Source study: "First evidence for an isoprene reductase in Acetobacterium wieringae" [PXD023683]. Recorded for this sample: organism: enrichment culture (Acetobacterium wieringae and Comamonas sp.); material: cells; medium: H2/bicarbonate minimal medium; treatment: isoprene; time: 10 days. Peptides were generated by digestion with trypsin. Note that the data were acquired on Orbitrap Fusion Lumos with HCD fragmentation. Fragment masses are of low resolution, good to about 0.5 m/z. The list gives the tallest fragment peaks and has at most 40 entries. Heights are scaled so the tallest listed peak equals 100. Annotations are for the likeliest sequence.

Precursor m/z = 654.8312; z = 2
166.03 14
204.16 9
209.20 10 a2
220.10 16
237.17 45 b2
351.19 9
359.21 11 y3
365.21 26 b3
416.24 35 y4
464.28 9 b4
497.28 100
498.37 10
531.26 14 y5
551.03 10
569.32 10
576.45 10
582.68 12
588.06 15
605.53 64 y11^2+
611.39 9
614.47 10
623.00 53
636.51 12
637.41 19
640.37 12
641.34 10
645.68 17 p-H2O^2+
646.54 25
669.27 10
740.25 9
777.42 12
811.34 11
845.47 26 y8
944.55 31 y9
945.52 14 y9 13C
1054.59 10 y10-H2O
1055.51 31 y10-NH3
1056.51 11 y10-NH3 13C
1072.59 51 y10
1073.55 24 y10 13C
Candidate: VHQVTNVDGPDK
Estimated probability: 99%
Next best: -
PTMs: none; Chemical formula: C55H89N17O20; Calculated mass: 1307.6470 Da; Precursor error: +0.7 ppm; Cleavages seen: 7 of 11; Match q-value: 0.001; Peptide ends: one end was not made by the enzyme